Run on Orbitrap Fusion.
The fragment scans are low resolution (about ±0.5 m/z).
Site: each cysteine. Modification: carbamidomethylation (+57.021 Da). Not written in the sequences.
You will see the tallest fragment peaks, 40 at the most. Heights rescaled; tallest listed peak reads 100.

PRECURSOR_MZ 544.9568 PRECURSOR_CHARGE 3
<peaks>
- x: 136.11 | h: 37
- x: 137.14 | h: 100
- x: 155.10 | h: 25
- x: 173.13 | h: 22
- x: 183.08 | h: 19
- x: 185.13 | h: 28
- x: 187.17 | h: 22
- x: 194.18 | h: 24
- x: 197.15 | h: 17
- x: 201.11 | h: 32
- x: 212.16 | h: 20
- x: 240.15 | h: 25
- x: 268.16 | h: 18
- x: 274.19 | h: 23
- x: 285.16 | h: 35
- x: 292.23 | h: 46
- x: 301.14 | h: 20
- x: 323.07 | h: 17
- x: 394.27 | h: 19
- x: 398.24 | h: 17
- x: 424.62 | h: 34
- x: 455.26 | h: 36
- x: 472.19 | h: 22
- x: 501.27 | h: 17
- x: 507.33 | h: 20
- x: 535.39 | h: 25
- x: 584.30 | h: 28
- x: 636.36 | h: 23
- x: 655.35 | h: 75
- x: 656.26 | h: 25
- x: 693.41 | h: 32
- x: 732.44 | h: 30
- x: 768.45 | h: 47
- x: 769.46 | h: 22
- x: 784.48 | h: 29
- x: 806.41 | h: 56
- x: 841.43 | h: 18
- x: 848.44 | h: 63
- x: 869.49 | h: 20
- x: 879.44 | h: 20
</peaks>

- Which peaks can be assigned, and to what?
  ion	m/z
y1 +K[Label:13C(6)15N(2)]	155.10
y2 +H	292.23
y3 +Y	455.26
y4 +E	584.30
y5 +A	655.35
y6 +L	768.45
b2 +GK[Label:13C(6)15N(2)]	194.18
b3 +E	323.07
b4 +A	394.27
b5 +I	507.33
b6 +E	636.36
y1-H2O	137.14
y2-H2O	274.19
y7-NH3	879.44
Y immonium	136.11
y5 isotope	656.26
y6 isotope	769.46

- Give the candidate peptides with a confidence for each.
  GK[Label:13C(6)15N(2)]EAIETQLAEYHK[Label:13C(6)15N(2)] (confidence 0.99)

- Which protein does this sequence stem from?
  Kinetochore protein NDC80 homolog (NDC80, O14777), residues 404 to 417.

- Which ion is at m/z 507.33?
  The peak at m/z 507.33 comes from b5, that is, the first 5 residues (GKEAI), charge 1+.

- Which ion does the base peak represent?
  Ion y1-H2O is the peak at m/z 137.14: the last residue (K), charge 1+ after loss of water.

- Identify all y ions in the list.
  y1, y2, y3, y4, y5 and y6.